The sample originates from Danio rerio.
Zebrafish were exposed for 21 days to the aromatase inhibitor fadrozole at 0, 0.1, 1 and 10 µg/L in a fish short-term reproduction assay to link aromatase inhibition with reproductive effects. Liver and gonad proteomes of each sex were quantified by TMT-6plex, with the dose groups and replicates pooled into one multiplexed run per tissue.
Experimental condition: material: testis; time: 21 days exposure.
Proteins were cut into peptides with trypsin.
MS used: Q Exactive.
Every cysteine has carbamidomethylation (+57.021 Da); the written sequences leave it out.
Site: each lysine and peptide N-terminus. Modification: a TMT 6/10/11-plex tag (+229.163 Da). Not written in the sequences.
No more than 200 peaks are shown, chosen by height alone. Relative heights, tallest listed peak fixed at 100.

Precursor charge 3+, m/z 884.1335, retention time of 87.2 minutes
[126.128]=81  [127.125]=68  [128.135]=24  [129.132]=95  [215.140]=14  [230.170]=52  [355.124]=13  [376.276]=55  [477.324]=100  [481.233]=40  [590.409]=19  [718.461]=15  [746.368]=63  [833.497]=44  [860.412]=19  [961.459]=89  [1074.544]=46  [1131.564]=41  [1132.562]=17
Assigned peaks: 376.276 y1 +K, 477.324 y2 +T, 590.409 y3 +L, 718.461 y4 +Q, 833.497 y5 +D, 746.368 b4, 860.412 b5 +N, 961.459 b6 +T, 1074.544 b7 +L, 1131.564 b8 +G, 215.140 internal TL, 230.170 intact tag, 126.128 reporter ion, 127.125 reporter ion, 128.135 reporter ion, 129.132 reporter ion, 1132.562 b8 M+1
Plausible peptides:
#1 WNTDNTLGTEITLEDQLTK - 0.99
Modifications: only the fixed ones
Formula: C110[13C]8H190N26[15N]2O40
Matched intensity: 94%
Cleavages seen: 10 of 18
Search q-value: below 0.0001
Residues whose order the peaks leave open: W1-D4, T9-E14